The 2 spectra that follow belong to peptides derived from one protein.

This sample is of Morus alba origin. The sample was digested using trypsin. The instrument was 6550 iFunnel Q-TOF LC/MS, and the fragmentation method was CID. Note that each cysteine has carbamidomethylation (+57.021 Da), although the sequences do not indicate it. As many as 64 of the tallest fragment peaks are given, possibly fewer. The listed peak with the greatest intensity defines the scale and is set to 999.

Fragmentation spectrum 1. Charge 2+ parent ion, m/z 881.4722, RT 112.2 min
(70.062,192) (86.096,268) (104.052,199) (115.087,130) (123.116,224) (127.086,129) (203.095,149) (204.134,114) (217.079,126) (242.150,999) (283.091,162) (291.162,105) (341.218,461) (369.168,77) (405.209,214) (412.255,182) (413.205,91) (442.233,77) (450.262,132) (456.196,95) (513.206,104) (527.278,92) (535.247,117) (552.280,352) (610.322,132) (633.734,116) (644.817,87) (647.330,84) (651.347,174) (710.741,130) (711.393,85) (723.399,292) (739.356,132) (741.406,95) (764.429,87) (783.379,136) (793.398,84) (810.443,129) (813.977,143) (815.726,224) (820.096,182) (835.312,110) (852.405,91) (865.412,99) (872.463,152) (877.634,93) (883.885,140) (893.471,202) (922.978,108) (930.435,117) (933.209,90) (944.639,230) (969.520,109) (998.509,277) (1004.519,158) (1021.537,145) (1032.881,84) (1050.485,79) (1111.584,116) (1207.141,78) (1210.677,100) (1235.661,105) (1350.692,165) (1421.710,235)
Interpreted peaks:
y2 204.134
y3 291.162
y4 405.209
y5 552.280
y6 651.347
y7 764.429
y8 893.471
y9 1021.537
y11 1235.661
y12 1350.692
y13 1421.710
y15^2+ 810.443
b2 242.150
b3 341.218
b4 412.255
b5 527.278
b7 741.406
b9 998.509
b10 1111.584
b11 1210.677
y5-NH3 535.247
y9-NH3 1004.519
b6-H2O 610.322
b7-H2O 723.399
a1 115.087
precursor-H2O^2+ 872.463
imm. L/I 86.096
Matches:
  [Carbamyl]-VVVADTLQEIVFNSGK: 90%

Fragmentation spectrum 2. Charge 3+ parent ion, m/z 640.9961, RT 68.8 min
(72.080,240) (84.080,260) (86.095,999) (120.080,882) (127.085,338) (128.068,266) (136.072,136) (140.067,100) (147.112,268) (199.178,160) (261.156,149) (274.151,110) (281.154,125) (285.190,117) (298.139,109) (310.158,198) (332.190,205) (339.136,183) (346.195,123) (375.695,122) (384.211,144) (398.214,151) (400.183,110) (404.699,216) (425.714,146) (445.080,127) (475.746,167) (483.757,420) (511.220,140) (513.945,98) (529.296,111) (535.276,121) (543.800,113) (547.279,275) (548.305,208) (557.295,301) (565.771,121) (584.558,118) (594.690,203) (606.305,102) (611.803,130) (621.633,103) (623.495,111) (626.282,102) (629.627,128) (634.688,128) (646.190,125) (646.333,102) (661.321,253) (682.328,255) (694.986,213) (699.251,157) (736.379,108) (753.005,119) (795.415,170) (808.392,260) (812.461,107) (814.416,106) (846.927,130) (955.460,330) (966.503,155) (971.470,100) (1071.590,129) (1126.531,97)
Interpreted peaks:
y1 147.112
y3 332.190
y5 547.279
y5^2+ 274.151
y6 661.321
y7 808.392
y7^2+ 404.699
y8 955.460
b3 339.136
b6 682.328
b7 795.415
b7^2+ 398.214
b8 966.503
b8^2+ 483.757
b9^2+ 557.295
y10-NH3^2+ 611.803
int IK[Carbamyl] 285.190
imm. V 72.080
imm. K-NH3 84.080
imm. L/I 86.095
imm. F 120.080
Matches:
  SNHPFVIK[Carbamyl]FFNSQNAK: 90%

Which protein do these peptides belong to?
Protein disulfide-isomerase (L484_013361, W9R743, Morus notabilis).

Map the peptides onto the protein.
SNHPFVIKFFNSQNAK (253-268), VVVADTLQEIVFNSGK (377-392).

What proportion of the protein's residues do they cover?
Coverage: 32 of 502 residues, 6%.